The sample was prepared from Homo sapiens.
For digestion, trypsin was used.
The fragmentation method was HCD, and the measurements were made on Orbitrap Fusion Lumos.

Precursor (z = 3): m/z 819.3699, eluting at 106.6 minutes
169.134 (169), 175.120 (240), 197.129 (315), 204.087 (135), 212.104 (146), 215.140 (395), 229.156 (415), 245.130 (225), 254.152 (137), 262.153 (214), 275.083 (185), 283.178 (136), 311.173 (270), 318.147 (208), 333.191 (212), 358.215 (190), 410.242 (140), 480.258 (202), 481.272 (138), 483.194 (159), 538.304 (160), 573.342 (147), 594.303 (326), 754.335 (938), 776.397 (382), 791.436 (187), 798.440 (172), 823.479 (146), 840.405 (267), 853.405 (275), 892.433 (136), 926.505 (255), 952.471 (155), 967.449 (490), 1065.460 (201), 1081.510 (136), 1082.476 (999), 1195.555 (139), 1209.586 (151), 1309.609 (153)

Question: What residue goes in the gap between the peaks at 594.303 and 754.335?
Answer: With a residue mass of 160.031, cysteine (C) with carbamidomethylation matches the gap of 160.032.

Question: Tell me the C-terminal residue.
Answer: The residue is arginine (R).

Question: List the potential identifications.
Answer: FSTM[+15.9949]PFLFC[+57.0215]NIN[+0.9840]NVC[+57.0215]NFASR, probability 0.90 / FSTMP[+15.9949]FLFC[+57.0215]NIN[+0.9840]NVC[+57.0215]NFASR, probability 0.05
The peaks do not settle the modification site.

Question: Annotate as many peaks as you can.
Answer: y1 at 175.120; y2 at 262.153; y3 at 333.191; y4 at 480.258; y5 at 594.303; y6 at 754.335; y7 at 853.405; y8 at 967.449; y9 at 1082.476; y10 at 1195.555; y11 at 1309.609; b4 at 483.194; b7 at 840.405; y2-NH3 at 245.130; b3-H2O at 318.147; internal-C[+57.0215]N at 275.083; internal-PFL at 358.215

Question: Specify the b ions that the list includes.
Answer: b4 and b7.